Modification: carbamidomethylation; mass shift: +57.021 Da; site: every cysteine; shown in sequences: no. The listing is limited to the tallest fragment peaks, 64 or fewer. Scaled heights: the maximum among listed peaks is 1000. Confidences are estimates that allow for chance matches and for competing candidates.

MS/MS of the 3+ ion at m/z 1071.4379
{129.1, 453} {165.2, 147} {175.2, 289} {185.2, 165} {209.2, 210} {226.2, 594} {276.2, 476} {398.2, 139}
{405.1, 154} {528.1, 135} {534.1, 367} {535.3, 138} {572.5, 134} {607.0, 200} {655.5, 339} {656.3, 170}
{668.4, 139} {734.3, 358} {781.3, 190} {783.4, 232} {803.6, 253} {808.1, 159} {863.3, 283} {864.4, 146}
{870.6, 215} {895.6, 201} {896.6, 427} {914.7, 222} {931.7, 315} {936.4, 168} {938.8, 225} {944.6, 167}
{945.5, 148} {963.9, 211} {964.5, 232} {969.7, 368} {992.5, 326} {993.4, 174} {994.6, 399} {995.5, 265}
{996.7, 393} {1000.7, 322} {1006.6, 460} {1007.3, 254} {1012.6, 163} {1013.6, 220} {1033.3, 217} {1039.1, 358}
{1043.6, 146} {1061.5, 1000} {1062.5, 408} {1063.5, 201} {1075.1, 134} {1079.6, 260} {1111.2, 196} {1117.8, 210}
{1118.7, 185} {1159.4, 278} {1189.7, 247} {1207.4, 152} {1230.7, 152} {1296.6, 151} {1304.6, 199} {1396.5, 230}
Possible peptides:
* KPSIGGDKS(ph)EEDGEGEDDKS(ph)EETVEETR	90%
* KPS(ph)IGGDKSEEDGEGEDDKS(ph)EETVEETR	5%
Positional isomers that this scan does not fully resolve.
Modifications: phosphorylation on S9 and phosphorylation on S20
Chemical formula: C121H196N34O64P2
Explained intensity: 49%
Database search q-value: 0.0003
From protein: Ino eighty subunit 1 (IES1, P43579)
Position in protein: 485-512
Taxon: Saccharomyces cerevisiae
Precursor neutral mass: 3211.292 Da
Residues whose order the peaks leave open: K1-P2, S3-D7, S9-E10, E11-K19, T23-V24
Peak labels, assuming the first: 175.2 [y1], 276.2 [y2], 405.1 [y3], 534.1 [y4], 734.3 [y6], 863.3 [y7], 992.5 [y8], 1159.4 [y9], 996.7 [y26^3+], 226.2 [b2], 655.5 [b7], 783.4 [b8], 1079.6 [b10], 1111.2 [b20^2+], 1013.6 [b27^3+], 1189.7 [y10-H3PO4], 1304.6 [y11-H3PO4], 803.6 [y14-H3PO4^2+], 209.2 [b2-NH3], 914.7 [b18-H3PO4^2+], 398.2 [a4], 1061.5 [y9-H3PO4 or b10-H2O], 1039.1 [precursor-H3PO4^3+], 535.3 [y4 13C], 656.3 [b7 13C], 864.4 [y7 13C], 993.4 [y8 13C]

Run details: Biological source: Saccharomyces cerevisiae. Proteins reduced/alkylated (TCEP, iodoacetamide), digested with LysC then trypsin, C18 desalted, phosphopeptides enriched with Ti(IV)-IMAC (flow-through kept for total protein); label-free LC-MS/MS on Orbitrap Fusion Lumos. Proteolysis: trypsin. Run on Orbitrap Fusion Lumos. Fragment tolerance: 0.5 m/z.